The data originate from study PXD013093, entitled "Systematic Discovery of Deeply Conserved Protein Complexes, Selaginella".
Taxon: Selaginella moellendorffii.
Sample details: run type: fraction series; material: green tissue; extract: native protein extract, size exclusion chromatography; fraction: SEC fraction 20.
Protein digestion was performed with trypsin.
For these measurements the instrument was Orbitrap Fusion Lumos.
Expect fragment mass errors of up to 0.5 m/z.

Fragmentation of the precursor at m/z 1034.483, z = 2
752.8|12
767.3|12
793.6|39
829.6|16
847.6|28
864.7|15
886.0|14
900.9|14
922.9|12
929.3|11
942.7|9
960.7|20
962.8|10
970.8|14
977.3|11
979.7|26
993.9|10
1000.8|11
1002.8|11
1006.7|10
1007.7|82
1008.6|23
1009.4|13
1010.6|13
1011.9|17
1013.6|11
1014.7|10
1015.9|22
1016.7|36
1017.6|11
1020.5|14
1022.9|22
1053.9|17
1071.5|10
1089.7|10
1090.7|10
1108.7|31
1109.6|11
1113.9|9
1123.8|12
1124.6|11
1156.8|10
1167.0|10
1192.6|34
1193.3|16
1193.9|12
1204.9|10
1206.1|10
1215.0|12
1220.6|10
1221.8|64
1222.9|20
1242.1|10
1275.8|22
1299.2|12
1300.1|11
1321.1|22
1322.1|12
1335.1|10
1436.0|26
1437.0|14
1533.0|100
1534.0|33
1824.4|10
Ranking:
1. GAFMEPTILEDAPFDTDAK, probability 99%
Modifications: none
Molecular formula: C92H138N20O32S
Explained intensity: 44%
Cleavages seen: 8 of 18
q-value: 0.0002
From protein: NADP-dependent glyceraldehyde-3-phosphate dehydrogenase (SELMODRAFT_421861, D8SGK9)
Protein positions: 410-428
Observed mass: 2066.951 Da
Peak annotations:
793.6 y7
864.7 y8
979.7 y9
1108.7 y10
1221.8 y11
1436.0 y13
1533.0 y14
767.3 y14++
970.8 y17++
847.6 b8
960.7 b9
1089.7 b10
1204.9 b11
1275.8 b12
1090.7 y10-H2O
829.6 b8-H2O
942.7 b9-H2O
1109.6 y10 isotope
1222.9 y11 isotope
1437.0 y13 isotope
1534.0 y14 isotope